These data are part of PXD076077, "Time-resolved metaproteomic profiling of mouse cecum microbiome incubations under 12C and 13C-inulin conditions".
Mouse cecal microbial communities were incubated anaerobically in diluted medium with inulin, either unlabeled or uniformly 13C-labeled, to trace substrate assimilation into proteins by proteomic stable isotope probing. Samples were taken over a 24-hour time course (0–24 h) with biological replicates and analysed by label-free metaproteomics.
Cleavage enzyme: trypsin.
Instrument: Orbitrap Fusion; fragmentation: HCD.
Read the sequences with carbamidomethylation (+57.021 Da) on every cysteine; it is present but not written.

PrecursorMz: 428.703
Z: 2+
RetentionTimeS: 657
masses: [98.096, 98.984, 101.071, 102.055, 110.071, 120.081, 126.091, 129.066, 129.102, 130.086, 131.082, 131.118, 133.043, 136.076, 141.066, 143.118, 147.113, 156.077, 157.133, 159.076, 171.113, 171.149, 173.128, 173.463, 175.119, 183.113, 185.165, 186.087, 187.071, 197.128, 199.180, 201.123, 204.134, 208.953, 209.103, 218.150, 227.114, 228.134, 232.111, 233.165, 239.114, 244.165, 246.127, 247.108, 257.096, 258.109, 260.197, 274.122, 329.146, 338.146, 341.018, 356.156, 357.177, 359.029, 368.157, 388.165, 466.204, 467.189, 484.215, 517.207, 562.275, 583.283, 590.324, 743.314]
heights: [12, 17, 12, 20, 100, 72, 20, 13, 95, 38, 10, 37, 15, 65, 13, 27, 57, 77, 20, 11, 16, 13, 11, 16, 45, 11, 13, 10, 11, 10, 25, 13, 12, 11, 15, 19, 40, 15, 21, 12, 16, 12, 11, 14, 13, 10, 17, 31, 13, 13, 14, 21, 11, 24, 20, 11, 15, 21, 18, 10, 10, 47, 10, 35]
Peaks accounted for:
156.08: y1 +H
227.11: y2 +A
356.16: y3 +E
484.22: y4 +Q
583.28: y5 +V
743.31: y6 +C
274.12: b2 +IC
209.10: y2-H2O
338.15: y3-H2O
466.20: y4-H2O
467.19: y4-NH3
246.13: a2
329.15: int QEA
357.18: int VQE
388.17: int CVQ
517.21: int CVQE
101.07: immonium Q
102.06: immonium E
110.07: immonium H
133.04: immonium C(cam)
Shortlist:
  ICVQEAH [very high, 99%]
PTMs: only the fixed ones; Formula: C35H57N11O12S; Monoisotopic mass: 855.3909 Da; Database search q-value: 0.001; Cleavage: one end was not made by the enzyme; Order not shown by the fragments: none